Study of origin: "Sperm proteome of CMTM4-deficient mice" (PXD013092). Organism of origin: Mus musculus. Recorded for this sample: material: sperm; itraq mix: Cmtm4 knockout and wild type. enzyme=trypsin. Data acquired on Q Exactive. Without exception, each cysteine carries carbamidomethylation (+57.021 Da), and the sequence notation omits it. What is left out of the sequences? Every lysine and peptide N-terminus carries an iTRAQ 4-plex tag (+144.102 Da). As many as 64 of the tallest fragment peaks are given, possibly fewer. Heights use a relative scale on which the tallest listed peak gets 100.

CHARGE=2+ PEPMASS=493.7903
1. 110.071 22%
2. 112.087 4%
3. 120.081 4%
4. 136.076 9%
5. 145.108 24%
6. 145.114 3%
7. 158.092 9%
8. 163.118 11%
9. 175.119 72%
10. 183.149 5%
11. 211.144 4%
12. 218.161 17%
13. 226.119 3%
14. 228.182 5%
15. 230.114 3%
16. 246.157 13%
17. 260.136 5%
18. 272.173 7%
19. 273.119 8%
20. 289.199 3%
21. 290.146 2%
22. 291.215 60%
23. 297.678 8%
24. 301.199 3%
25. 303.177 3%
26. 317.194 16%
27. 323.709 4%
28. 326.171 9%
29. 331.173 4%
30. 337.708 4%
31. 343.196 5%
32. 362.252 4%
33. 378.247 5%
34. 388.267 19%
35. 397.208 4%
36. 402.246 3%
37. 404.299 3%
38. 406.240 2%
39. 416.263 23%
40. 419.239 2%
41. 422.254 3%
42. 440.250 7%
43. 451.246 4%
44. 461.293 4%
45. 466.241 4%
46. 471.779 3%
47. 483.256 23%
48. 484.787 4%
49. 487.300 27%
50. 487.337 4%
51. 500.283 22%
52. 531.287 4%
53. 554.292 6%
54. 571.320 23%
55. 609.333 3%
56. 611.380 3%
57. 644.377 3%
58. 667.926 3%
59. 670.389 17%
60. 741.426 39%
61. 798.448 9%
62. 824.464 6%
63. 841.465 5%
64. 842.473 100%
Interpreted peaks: y1 +R (175.119) | y2 +D (290.146) | y4 +PL (500.283) | y5 +A (571.320) | y6 +V (670.389) | y7 +A (741.426) | b1 +T (246.157) | b2 +A (317.194) | b3 +V (416.263) | b4 +A (487.300) | y1-NH3 (158.092) | y2-NH3 (273.119) | y4-NH3 (483.256) | y5-NH3 (554.292) | a1 (218.161) | a2 (289.199) | a3 (388.267) | precursor-H2O++ (484.787) | internal PL-CO (183.149) | internal PL (211.144) | internal PLD (326.171) | internal APLD (397.208) | imm(R-NH3) (112.087) | whole tag (145.108)
Rank 1: TAVAPLDR
Certainty: near certain, 99%
Other possibilities: n/a
Mods: only the fixed ones | Elemental formula: C40[13C]3H75N12[15N]O13 | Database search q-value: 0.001 | Source protein: Mitochondrial coenzyme A transporter SLC25A42 (Slc25a42, Q8R0Y8) | Location: 49-56 | Organism: Mus musculus | Stretches of unproven order: P5-L6